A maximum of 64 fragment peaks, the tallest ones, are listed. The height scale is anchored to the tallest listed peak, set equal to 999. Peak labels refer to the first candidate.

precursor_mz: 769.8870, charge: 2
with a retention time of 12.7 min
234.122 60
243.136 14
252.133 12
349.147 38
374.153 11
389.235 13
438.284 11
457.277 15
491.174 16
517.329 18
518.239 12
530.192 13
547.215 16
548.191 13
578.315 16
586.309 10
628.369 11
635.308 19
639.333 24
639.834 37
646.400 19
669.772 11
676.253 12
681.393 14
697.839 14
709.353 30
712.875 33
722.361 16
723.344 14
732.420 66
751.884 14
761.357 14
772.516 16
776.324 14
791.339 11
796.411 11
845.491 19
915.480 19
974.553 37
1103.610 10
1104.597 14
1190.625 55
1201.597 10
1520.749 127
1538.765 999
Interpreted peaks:
* 389.24 = y(3) +LEK
* 517.33 = y(4) +K
* 732.42 = y(6) +SQ
* 974.55 = y(8) +EL
* 1103.61 = y(9) +E
* 1190.63 = y(10) +S
* 639.33 = y(11) 2+ +S
* 712.88 = y(12) 2+ +F
* 349.15 = b(3) +NFS
* 628.37 = y(5)-NH3
* 547.22 = b(5)-H2O
* 548.19 = b(5)-NH3
* 676.25 = b(6)-H2O
* 234.12 = a(2)
* 1538.77 = precursor
* 457.28 = internal LSQK
* 639.83 = y(11) 2+ 13C
Possible peptides:
* NFSSEELSQKLEK (99%)
Modifications: none; Calculated mass: 1537.7624 Da; Precursor error: -1.9 ppm; Cleavages seen: 8 of 12; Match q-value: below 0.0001; Organism: Saccharomyces cerevisiae; Observed mass: 1537.759 Da; Order not shown by the fragments: E6-L7, S8-Q9, L11-K13

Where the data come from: Derived from Saccharomyces cerevisiae. Vacuoles were isolated from wild-type and vps35 deletion Saccharomyces cerevisiae grown to stationary phase and analysed by label-free proteomics. The aim was to identify retromer cargoes that accumulate in vacuoles when the retromer subunit Vps35 is missing. The sample: strain: BY4741; material: isolated vacuoles; genotype: wild type; time: stationary phase. Peptides were generated by digestion with trypsin. MS used: timsTOF Pro.